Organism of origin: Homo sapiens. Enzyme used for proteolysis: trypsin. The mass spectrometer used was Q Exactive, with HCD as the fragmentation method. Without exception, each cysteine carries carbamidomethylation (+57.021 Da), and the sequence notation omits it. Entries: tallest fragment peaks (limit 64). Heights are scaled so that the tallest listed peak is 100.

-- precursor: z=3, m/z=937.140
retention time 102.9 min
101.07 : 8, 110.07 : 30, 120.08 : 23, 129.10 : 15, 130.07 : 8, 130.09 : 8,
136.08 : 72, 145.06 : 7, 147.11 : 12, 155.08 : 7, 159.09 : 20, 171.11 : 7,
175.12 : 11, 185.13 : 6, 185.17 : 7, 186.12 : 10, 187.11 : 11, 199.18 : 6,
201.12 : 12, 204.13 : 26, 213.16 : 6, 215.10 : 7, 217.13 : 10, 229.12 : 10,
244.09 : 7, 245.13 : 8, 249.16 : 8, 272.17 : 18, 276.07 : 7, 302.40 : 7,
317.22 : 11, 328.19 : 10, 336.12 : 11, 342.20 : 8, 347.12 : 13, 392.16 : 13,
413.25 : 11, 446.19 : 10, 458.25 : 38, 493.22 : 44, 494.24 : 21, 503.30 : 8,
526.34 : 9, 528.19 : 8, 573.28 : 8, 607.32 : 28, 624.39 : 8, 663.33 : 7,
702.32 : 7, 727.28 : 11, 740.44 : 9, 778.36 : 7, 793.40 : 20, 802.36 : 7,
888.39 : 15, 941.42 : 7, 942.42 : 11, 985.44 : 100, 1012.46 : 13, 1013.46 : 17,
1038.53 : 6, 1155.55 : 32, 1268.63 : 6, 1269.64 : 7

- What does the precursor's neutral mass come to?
  2808.398 Da. Working: subtract the proton mass 1.00728 from the m/z, then multiply by 3.

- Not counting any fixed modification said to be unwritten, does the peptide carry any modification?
  Yes. Mods: a diglycine remnant of ubiquitin on K10.

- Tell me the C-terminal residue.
  Arginine, R.

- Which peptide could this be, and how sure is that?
  GSSDVDQLGK[GG]ILDVIGLPGEEDWPR
ID confidence: 99%
Close rivals: nothing close

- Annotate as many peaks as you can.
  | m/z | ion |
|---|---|
| 175.12 | y1 +R |
| 272.17 | y2 +P |
| 458.25 | y3 +W |
| 573.28 | y4 +D |
| 702.32 | y5 +E |
| 888.39 | y7 +GE |
| 985.44 | y8 +P |
| 493.22 | y8++ |
| 1155.55 | y10 +GL |
| 1268.63 | y11 +I |
| 145.06 | b2 +GS |
| 347.12 | b4 +SD |
| 446.19 | b5 +V |
| 802.36 | b8 +DQL |
| 328.19 | internal LDV |
| 342.20 | internal ILD |
| 413.25 | internal LGK[GG] |
| 526.34 | internal LGK[GG]I |
| 528.19 | internal PGEED |
| 101.07 | Imm-Q |
| 159.09 | Imm-W |
| 1269.64 | y11 M+1 |
Likely also present: DLQHIWPFM[Oxidation]YGDYIAYDCWLGK [z=3] - y1 147.11, y2 204.13, b2 229.12, y3 317.22, b4 494.24, y4 503.30, b5 607.32, y5 663.33, y6 778.36, b6 793.40, y7 941.42, y8 1012.46